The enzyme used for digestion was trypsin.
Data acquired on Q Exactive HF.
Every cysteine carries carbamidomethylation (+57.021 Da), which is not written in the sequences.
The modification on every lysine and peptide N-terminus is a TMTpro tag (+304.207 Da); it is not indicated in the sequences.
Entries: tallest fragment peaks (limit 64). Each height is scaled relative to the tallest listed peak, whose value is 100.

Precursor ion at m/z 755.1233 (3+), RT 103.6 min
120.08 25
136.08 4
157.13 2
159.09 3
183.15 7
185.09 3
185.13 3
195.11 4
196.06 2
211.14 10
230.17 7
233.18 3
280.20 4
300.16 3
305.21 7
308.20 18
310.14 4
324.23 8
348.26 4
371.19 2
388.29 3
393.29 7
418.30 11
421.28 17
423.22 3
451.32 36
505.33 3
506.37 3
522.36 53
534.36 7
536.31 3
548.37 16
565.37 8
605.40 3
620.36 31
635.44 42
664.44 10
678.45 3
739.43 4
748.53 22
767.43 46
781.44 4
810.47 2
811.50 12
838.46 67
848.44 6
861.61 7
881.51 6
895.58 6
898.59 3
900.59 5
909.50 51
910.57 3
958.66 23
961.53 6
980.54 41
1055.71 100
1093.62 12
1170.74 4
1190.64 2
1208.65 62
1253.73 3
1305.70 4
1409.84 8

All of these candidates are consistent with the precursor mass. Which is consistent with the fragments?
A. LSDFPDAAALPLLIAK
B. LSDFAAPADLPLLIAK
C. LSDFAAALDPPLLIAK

The answer is C. In terms of matched b and y ions, the counts are 11 for A, 13 for B and 18 for C.

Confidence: 99%
Fragment annotation:
m/z 120.08: imm. F
m/z 157.13: int AL-CO
m/z 183.15: int PL-CO
m/z 185.13: int AL
m/z 195.11: int PP
m/z 211.14: int PL
m/z 300.16: int ALD
m/z 305.21: intact tag
m/z 308.20: int PPL
m/z 310.14: int DPP
m/z 324.23: int PLL
m/z 371.19: int AALD
m/z 418.30: b1
m/z 421.28: int PPLL
m/z 423.22: int LDPP
m/z 451.32: y1
m/z 505.33: b2
m/z 522.36: y2
m/z 534.36: int PPLLI
m/z 605.40: int PPLLIA
m/z 620.36: b3
m/z 635.44: y3
m/z 739.43: a4
m/z 748.53: y4
m/z 767.43: b4
m/z 810.47: a5
m/z 838.46: b5
m/z 861.61: y5
m/z 881.51: a6
m/z 909.50: b6
m/z 958.66: y6
m/z 980.54: b7
m/z 1055.71: y7
m/z 1093.62: b8
m/z 1170.74: y8
m/z 1190.64: b9-H2O
m/z 1208.65: b9
m/z 1305.70: b10